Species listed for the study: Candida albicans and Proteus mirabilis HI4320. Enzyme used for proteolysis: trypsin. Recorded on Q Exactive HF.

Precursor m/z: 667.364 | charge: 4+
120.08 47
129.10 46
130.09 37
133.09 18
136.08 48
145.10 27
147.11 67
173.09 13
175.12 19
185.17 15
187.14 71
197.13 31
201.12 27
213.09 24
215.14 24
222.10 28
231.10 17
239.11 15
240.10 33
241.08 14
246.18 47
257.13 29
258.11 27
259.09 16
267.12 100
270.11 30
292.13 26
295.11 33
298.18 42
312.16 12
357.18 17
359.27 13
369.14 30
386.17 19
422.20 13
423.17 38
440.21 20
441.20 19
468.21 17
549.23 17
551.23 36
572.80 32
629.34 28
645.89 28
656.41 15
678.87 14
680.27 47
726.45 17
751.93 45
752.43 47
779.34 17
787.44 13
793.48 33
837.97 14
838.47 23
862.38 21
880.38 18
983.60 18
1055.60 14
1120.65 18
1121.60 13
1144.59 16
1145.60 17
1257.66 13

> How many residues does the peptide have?
The peptide is 24 residues long.

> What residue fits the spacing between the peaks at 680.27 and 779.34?
The difference is 99.07, which corresponds to valine (V), residue mass 99.07.

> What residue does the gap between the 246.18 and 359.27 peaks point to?
The residue matching the gap of 113.09 is leucine or isoleucine (L/I), residue mass 113.08.

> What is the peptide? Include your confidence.
MYQQEVTITAPNGLHTRPAAQLVK
ID confidence: 0.90

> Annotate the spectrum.
y1 at 147.11, y2 at 246.18, y3 at 359.27, y7 at 726.45, y9 at 983.60, y10 at 1120.65, y12++ at 645.89, b2 at 295.11, b3 at 423.17, b4 at 551.23, b5 at 680.27, b6 at 779.34, b7 at 880.38, y1-H2O at 129.10, y1-NH3 at 130.09, b7-H2O at 862.38, a2 at 267.12, internal QEV at 357.18, internal QQE at 386.17, internal YQQE at 549.23, immonium Y at 136.08